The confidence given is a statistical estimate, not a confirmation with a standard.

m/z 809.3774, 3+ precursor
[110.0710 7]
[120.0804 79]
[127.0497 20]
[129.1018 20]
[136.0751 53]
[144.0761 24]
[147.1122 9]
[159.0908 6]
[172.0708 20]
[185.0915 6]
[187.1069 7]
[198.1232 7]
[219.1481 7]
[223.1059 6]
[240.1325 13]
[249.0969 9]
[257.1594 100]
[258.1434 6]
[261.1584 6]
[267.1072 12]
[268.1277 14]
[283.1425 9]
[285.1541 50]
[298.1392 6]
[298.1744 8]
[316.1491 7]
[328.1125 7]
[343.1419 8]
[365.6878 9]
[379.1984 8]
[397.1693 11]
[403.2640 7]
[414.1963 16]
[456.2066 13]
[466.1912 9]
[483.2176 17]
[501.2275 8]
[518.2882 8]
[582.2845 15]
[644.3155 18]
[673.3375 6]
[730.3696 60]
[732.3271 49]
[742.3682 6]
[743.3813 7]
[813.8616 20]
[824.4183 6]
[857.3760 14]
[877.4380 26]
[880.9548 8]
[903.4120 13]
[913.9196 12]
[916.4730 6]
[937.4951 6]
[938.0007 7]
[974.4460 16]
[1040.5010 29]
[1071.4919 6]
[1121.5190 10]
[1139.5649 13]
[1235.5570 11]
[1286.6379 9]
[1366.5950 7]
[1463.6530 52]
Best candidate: (+57.02)-NLESVLSYPMNFAC(+57.02)VHQTMK, good
Mods: carbamidomethylation on the N-terminus and carbamidomethylation on C14 | Matched intensity: 67% | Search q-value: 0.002 | Protein match: Serpin family G member 1 (SERPING1, F7CZW9) | Protein positions: 260-279 | Measured neutral mass: 2425.110 Da | Residues whose order the peaks leave open: H16-Q17, T18-M19
Fragment ions:
| m/z | ion |
|---|---|
| 110.0710 | H immonium |
| 120.0804 | F immonium |
| 129.1018 | y1-H2O |
| 136.0751 | Y immonium |
| 144.0761 | a1 |
| 147.1122 | y1 |
| 172.0708 | b1 |
| 187.1069 | int SV |
| 257.1594 | a2 |
| 268.1277 | b2-NH3 |
| 285.1541 | b2 |
| 298.1392 | int ESV-H2O |
| 316.1491 | int ESV |
| 343.1419 | int PMN |
| 379.1984 | y3 |
| 397.1693 | b3-NH3 |
| 414.1963 | b3 |
| 483.2176 | b4-H2O |
| 501.2275 | b4 |
| 582.2845 | b5-H2O |
| 644.3155 | y5 |
| 732.3271 | y12²⁺ |
| 743.3813 | y6 |
| 813.8616 | y13²⁺ |
| 857.3760 | y14²⁺ |
| 903.4120 | y7 |
| 913.9196 | y15²⁺ |
| 974.4460 | y8 |
| 1071.4919 | y18²⁺ |
| 1121.5190 | y9 |
| 1235.5570 | y10 |
| 1366.5950 | y11 |
| 1463.6530 | y12 |

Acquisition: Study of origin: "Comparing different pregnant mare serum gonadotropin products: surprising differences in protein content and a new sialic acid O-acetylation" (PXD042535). Taxonomy: Equus caballus. Conditions of this sample: material: pregnant mare serum gonadotropin product; product: company B. Proteolysis: trypsin. The measurements were made on Q Exactive.